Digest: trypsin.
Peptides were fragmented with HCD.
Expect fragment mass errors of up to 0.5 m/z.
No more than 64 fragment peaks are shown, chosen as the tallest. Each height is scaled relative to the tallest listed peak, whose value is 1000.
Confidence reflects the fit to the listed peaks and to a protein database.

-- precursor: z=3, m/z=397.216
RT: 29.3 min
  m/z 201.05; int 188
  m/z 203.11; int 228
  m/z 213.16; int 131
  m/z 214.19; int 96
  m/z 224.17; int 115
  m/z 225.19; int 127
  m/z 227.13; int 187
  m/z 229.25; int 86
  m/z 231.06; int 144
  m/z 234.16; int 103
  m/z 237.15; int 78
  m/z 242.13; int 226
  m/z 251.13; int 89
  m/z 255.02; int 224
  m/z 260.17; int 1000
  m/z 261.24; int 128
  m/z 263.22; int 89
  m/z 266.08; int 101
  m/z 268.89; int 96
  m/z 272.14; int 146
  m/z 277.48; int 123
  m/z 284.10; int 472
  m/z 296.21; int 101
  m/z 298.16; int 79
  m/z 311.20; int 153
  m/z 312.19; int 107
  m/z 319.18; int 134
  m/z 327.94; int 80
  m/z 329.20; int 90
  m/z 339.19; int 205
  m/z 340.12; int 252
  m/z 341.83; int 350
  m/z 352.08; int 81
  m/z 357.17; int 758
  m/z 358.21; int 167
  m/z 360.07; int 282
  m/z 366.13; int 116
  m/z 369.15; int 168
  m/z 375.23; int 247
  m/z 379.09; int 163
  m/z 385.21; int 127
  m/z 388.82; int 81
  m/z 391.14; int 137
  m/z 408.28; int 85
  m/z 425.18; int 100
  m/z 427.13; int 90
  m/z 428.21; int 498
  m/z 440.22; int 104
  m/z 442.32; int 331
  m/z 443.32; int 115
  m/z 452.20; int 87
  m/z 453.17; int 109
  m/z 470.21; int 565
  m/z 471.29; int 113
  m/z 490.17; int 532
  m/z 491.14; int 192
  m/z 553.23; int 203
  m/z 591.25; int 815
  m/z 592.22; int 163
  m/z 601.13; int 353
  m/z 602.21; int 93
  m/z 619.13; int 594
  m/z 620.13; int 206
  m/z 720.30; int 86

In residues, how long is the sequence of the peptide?
Peptide length = 10 residues.

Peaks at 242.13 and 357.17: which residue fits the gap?
That is a gap of 115.04, so it matches aspartate (D) (residue mass 115.03).

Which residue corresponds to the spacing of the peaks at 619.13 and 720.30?
The interval measures 101.17 and matches threonine (T), residue mass 101.05.

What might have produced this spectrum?
KLDLTEDDIK, probability 0.99

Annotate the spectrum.
260.17 y2 | 357.17 b3 | 619.13 y5 | 470.21 b4 | 490.17 y4 | 341.83 b6-H2O^2 | 340.12 b3-NH3 | 375.23 y3 | 242.13 b2 | 620.13 y5 isotope | 339.19 b3-H2O | 491.14 y4 isotope | 358.21 b3 isotope | 224.17 b2-H2O | 471.29 b4 isotope | 329.20 a3 | 452.20 b4-H2O | 720.30 y6 | 408.28 b7^2 or y7-H2O^2

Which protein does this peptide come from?
Penicillin-binding protein 3 (pbpC, P42971), residues 200 to 209.

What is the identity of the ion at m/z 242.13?
The ion observed at m/z 242.13 is b2. It represents the first 2 residues (KL), charge 1+.

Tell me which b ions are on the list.
b2, b3 and b4.

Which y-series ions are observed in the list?
y2, y3, y4, y5 and y6.